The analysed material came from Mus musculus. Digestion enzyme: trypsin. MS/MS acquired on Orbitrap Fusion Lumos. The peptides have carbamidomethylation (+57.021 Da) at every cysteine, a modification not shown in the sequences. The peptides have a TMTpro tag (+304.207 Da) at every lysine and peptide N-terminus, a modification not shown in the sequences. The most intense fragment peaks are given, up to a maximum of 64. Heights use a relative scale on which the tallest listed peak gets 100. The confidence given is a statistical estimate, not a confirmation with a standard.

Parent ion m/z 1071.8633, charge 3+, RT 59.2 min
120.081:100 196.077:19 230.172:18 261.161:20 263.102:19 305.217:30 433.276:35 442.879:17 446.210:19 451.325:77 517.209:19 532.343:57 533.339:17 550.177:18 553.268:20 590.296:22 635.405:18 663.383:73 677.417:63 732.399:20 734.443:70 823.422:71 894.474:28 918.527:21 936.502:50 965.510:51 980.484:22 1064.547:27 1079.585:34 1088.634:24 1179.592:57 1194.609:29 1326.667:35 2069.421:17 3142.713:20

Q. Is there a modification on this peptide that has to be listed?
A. None to report.

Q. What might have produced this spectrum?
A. QVMCLQDFFGDDDIFIACGPEK (prob. 99%)

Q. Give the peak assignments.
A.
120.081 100 imm F
196.077 19 unknown
230.172 18 unknown
261.161 20 int. IF
263.102 19 unknown
305.217 30 tag ion
433.276 35 b1
442.879 17 unknown
446.210 19 unknown
451.325 77 y1
517.209 19 int. CLQD
532.343 57 b2
533.339 17 unknown
550.177 18 unknown
553.268 20 unknown
590.296 22 unknown
635.405 18 unknown
663.383 73 b3
677.417 63 y3
732.399 20 unknown
734.443 70 y4
823.422 71 b4
894.474 28 y5
918.527 21 unknown
936.502 50 b5
965.510 51 y6
980.484 22 unknown
1064.547 27 b6
1079.585 34 unknown
1088.634 24 unknown
1179.592 57 b7
1194.609 29 unknown
1326.667 35 b8
2069.421 17 unknown
3142.713 20 unknown